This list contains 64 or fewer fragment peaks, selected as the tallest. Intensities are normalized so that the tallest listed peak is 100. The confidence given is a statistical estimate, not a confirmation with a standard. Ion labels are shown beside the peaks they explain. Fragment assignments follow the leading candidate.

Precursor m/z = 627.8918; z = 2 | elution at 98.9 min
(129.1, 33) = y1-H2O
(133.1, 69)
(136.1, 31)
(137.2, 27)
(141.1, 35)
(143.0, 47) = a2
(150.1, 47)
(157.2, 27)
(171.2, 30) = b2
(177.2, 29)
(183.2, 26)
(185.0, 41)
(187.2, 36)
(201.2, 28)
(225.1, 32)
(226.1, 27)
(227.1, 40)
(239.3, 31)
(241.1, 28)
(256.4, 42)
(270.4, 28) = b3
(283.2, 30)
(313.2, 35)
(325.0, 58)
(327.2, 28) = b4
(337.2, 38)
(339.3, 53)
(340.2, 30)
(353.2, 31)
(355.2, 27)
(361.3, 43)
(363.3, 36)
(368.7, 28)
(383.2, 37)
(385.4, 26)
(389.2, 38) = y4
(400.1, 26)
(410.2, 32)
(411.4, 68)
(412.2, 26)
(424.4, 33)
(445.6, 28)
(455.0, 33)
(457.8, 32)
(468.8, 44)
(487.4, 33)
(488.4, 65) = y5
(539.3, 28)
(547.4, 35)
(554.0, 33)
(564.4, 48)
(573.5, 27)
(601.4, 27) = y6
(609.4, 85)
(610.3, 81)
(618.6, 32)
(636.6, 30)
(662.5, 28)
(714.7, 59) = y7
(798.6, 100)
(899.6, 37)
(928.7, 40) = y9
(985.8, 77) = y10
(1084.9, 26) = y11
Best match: GLVGTLLLVGQGK
Match probability: 99%
Modifications: none; Elemental formula: C57H103N15O16; Monoisotopic mass: 1253.7707 Da; Precursor mass error: -1.3 ppm; Share of listed intensity explained: 20%; Cleavages seen: 7 of 12; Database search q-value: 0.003; Protein: tRNA pseudouridine synthase A (truA, Q9RS37); Species: Deinococcus radiodurans; Observed mass: 1253.769 Da; Residues whose order the peaks leave open: G1-L2, T5-L6, G10-K13

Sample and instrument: Digest: trypsin. Frag. method: HCD. The fragment scans are low resolution (about ±0.5 m/z).